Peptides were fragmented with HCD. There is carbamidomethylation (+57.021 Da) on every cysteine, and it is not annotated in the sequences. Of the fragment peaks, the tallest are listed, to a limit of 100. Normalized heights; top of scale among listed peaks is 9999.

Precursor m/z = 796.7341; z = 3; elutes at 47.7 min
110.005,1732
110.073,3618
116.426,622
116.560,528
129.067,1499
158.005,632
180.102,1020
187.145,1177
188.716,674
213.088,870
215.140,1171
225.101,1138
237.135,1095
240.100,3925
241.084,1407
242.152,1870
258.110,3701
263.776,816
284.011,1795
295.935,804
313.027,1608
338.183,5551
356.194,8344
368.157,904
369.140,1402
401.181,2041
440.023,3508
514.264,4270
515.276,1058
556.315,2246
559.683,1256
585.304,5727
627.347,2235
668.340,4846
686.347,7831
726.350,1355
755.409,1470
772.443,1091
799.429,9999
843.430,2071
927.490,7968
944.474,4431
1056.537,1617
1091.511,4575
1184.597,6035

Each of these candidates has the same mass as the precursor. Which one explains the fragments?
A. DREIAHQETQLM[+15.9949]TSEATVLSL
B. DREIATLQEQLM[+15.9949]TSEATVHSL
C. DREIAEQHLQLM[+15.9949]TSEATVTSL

Option: B; peptide: DREIATLQEQLM[+15.9949]TSEATVHSL. The b and y ion matches total 3 for A, 14 for B and 3 for C.

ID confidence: 99%
What each peak is: y3 at 356.194; y5 at 556.315; y6 at 627.347; y8 at 843.430; y9 at 944.474; y10 at 1091.511; b3 at 401.181; b4 at 514.264; b5 at 585.304; b6 at 686.347; b7 at 799.429; b8 at 927.490; b9 at 1056.537; b10 at 1184.597; y3-H2O at 338.183; b6-H2O at 668.340; TL-CO internal at 187.145; TL internal at 215.140; HS internal at 225.101; VH internal at 237.135; QE-H2O internal at 240.100; LQ internal at 242.152; QE internal at 258.110; imm H at 110.073